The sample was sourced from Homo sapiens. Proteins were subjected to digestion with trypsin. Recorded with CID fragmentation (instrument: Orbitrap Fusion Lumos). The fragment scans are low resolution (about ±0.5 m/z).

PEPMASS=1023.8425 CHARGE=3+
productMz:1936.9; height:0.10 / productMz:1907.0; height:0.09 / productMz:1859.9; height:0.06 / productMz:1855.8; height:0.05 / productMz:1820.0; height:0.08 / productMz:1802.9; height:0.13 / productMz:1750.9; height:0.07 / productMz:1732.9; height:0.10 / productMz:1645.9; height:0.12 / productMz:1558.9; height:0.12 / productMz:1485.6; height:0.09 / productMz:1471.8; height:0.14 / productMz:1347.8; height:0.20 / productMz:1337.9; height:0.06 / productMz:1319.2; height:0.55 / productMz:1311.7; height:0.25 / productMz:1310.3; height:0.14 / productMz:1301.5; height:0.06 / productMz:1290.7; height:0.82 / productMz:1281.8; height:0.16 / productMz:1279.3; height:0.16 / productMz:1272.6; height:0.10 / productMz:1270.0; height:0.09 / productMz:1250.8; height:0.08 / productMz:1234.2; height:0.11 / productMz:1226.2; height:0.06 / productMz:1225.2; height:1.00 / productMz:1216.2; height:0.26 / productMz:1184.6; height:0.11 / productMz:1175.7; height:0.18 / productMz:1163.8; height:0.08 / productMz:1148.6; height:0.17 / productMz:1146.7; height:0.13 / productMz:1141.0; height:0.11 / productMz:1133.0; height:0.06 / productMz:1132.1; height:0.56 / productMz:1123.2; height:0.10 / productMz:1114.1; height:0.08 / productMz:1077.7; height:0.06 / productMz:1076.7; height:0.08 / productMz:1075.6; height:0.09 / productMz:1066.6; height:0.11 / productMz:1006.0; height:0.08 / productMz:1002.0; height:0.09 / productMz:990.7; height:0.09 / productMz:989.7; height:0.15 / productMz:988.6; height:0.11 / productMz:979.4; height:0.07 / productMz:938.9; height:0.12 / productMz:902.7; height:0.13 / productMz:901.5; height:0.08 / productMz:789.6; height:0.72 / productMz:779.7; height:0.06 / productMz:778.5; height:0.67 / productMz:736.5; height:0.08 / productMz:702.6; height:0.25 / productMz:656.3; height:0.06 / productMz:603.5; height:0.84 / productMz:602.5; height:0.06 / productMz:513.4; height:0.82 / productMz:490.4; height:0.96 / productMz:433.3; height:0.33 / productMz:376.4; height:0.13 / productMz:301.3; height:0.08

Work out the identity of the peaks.
y1 +K(tmt) = 376.4, y2 +G = 433.3, y3 +G = 490.4, y4 +L = 603.5, y5 +V = 702.6, y6 +S = 789.6, y7 +L = 902.7, y8 +S = 989.7, y9 +S = 1076.7, y10 +S = 1163.8, y11 +S = 1250.8, y12 +S = 1337.9, y24(2+) = 1279.3, b1 +(tmt)-A = 301.3, b3 +PD = 513.4, b6 +PPA = 778.5, b9 +PDS = 1077.7, b10 +A = 1148.6, b11 +Y = 1311.7, b11(2+) = 656.3, b12 +C(cam) = 1471.8, b12(2+) = 736.5, b13 +S = 1558.9, b14 +S = 1645.9, b15 +S = 1732.9, b16 +S = 1820.0, b17 +S = 1907.0, b21(2+) = 1141.0, b22(2+) +S = 1184.6, b23(2+) +V = 1234.2, b24(2+) +L = 1290.7, b25(2+) +G = 1319.2, b26(2+) +G = 1347.8, b16-H2O(2+) = 901.5, b20-H2O(2+) = 1075.6, b21-H2O(2+) = 1132.1, b22-H2O(2+) = 1175.7, b23-H2O(2+) = 1225.2, b24-H2O(2+) = 1281.8, b25-H2O(2+) = 1310.3, y21(2+) or y10-NH3 = 1146.7, b6 isotope = 779.7, y8 isotope = 990.7

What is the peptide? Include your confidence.
#1 (tmt)-APDPPAPDSAYC(cam)SSSSSSSSLSVLGGK(tmt)	99%

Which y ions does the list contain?
y1, y2, y3, y4, y5, y6, y7, y8, y9, y10, y11, y12 and y24.

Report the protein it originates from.
GAS2-like protein 1 (GAS2L1, Q99501), residues 550 to 576.

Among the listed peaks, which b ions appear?
b1, b3, b6, b9, b10, b11, b12, b13, b14, b15, b16, b17, b21, b22, b23, b24, b25 and b26.